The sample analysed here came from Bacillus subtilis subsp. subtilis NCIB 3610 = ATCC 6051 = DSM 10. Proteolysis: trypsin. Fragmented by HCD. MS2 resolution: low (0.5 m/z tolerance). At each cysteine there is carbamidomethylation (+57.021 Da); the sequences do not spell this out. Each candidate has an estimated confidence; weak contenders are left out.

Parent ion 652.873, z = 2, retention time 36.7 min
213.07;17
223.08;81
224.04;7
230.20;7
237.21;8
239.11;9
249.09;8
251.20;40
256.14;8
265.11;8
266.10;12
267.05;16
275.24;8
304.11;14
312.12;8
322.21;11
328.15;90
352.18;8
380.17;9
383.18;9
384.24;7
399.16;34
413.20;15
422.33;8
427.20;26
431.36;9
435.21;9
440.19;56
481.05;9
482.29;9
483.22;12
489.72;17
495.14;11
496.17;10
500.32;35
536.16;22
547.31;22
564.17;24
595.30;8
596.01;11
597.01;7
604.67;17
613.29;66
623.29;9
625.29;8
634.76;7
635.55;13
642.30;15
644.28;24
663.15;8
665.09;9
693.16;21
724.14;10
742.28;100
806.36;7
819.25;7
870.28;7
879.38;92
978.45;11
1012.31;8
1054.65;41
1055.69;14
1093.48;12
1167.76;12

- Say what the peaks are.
  - a2, 223.08
- y9, 1054.65
- b2, 251.20
- y5, 642.30
- b3-H2O, 304.11
- y9 13C, 1055.69
- y10, 1167.76
- y4, 495.14
- b3, 322.21
- b4, 435.21
- y2, 275.24
- y5-NH3, 625.29

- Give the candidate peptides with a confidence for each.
  * HIALIDFGYKK	0.99